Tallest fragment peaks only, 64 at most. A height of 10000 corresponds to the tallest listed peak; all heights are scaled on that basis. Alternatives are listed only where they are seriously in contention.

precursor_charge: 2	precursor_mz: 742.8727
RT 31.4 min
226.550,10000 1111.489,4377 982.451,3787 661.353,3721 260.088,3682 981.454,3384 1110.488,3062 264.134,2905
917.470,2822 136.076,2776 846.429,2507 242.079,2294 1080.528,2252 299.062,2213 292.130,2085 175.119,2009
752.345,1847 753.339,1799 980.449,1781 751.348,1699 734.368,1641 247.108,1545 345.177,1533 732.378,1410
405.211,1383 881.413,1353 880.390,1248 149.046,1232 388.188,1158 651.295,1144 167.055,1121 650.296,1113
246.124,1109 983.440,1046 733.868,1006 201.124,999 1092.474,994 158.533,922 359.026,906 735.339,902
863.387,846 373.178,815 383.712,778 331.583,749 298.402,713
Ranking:
  QYLYANAPTQSTK, 0.99
Modified residues: none
Theoretical neutral mass: 1483.7307 Da
Bond coverage: 6 of 12
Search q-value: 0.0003
Protein match: Transcription factor (FOMPIDRAFT_1038218, S8DUM3)
Order not shown by the fragments: Q1-Y2, P8-K13
Marked peaks: {"imm Y": 136.076, "a2+": 264.134, "b2+": 292.130, "b3-NH3+": 388.188, "b3+": 405.211, "y6+": 661.353, "y7+": 732.378, "p-H2O++": 733.868, "p-NH3++": 734.368, "b6-H2O+": 735.339, "y8+": 846.429, "y9+": 917.470, "y10+": 1080.528}

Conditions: Species of origin: Fomitopsis pinicola. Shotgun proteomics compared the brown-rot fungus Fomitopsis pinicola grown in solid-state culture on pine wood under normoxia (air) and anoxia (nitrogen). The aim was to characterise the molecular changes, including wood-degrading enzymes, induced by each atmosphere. For digestion, trypsin was used. The instrument was Orbitrap Exploris 480.